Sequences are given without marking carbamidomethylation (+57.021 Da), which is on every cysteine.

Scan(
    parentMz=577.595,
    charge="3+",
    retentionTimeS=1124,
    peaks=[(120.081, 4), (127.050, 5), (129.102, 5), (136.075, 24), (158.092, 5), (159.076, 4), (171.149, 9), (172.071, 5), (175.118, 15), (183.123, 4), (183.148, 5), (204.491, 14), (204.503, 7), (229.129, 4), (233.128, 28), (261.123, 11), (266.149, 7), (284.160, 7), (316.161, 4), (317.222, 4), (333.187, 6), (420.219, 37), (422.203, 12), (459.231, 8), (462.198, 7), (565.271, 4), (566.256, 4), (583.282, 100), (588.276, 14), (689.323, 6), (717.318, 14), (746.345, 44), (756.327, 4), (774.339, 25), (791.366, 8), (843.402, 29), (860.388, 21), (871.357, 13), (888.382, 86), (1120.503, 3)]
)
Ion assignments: immonium F 120.081; immonium Y 136.075; y1-NH3 158.092; int(SA) 159.076; int(GN) 172.071; y1 175.118; b1 183.123; y2-NH3 229.129; int(PY-CO) 233.128; int(PY) 261.123; y3-NH3 316.161; y3 333.187; y4 420.219; y7(2+) 422.203; b3 459.231; y5-H2O 565.271; y5-NH3 566.256; y5 583.282; b4 588.276; a5 689.323; b5 717.318; y6 746.345; b6-H2O 756.327; b6 774.339; y7 843.402; a7 860.388; b7-NH3 871.357; b7 888.382
Top candidate: (+26.02)-RFEEEGNPYYSSAR
How sure: good
Mods: an acetaldehyde adduct on the N-terminus
Share of listed intensity explained: 87%
Backbone bonds with an ion: 11 of 13
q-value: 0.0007
Protein match: Methylcrotonoyl-CoA carboxylase beta chain, mitochondrial (Mccc2, Q3ULD5)
Residues: 512-525
Protein's organism: Mus musculus
Precursor neutral mass: 1729.763 Da

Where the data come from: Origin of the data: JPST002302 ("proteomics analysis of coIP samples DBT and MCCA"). Sampled organism(s): Mus musculus. Conditions of this sample: treatment: anti-MCCA antibody pull-down. The peptides result from digestion with trypsin. Fragment spectra were generated by HCD and measured on Q Exactive.